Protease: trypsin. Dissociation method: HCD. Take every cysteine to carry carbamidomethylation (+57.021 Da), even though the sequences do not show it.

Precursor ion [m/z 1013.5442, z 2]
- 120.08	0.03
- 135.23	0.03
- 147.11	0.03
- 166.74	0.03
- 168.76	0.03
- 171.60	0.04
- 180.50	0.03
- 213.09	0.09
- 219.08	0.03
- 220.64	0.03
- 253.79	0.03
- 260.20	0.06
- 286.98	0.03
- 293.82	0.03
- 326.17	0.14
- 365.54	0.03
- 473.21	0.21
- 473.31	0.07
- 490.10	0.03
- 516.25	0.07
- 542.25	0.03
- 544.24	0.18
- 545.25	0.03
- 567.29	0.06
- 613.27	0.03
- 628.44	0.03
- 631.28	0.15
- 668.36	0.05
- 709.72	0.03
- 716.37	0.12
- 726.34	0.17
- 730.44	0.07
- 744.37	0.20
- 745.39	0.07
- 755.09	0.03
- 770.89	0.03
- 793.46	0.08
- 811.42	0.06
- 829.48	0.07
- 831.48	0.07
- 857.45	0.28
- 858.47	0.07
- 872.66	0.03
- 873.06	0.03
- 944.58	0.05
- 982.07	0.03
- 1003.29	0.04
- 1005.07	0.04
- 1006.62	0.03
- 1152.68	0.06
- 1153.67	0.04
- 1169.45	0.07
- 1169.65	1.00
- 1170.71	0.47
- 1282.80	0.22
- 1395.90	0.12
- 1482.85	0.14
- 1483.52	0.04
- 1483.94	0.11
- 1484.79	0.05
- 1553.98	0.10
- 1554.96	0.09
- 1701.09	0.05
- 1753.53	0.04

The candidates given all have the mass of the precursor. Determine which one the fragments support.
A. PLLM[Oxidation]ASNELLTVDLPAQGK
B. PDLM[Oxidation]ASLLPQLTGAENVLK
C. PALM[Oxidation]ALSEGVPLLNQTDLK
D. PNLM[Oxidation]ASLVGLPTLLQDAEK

Chosen: B (PDLM[Oxidation]ASLLPQLTGAENVLK). Counting the matched b and y ions gives 2 for A, 12 for B, 2 for C and 1 for D.

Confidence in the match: near certain, 99%
Interpreted peaks: y1 (147.11), y2 (260.20), y4 (473.31), y11 (1169.65), y14 (1482.85), b2 (213.09), b3 (326.17), b4 (473.21), b5 (544.24), b6 (631.28), b7 (744.37), b8 (857.45), b7-H2O (726.34), a7 (716.37), int M[Oxidation]A (219.08)